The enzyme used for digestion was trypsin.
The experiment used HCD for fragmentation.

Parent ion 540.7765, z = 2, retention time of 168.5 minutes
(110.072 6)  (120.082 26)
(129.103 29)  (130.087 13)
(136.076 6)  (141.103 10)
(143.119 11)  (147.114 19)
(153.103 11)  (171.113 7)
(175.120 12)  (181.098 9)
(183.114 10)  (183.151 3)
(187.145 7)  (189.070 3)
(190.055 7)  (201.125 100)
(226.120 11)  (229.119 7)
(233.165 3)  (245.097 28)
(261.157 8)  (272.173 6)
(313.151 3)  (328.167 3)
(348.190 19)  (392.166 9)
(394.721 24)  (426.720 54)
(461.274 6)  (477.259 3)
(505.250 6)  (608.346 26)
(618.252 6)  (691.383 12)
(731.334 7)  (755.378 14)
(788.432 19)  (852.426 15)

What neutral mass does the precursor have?
Using (m/z − 1.00728) × 2, the mass is 1079.538 Da.

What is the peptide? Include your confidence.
{"DLPM(ox)FLSNK": "confident"}

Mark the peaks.
147.114 -> y1 | 261.157 -> y2 | 348.190 -> y3 | 461.274 -> y4 | 608.346 -> y5 | 755.378 -> y6 | 852.426 -> y7 | 426.720 -> y7++ | 229.119 -> b2 | 129.103 -> y1-H2O | 130.087 -> y1-NH3 | 691.383 -> y6-CH4SO | 788.432 -> y7-CH4SO | 394.721 -> y7-CH4SO++ | 201.125 -> a2 | 245.097 -> int(PM(ox)) | 392.166 -> int(PM(ox)F) | 505.250 -> int(LPM(ox)F) | 120.082 -> immonium F

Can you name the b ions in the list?
b2.

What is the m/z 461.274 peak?
Ion: y4. m/z: 461.274. Corresponds to the last 4 residues (LSNK), charge 1+.

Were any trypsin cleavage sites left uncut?
No, none.

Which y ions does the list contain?
y1, y2, y3, y4, y5, y6 and y7.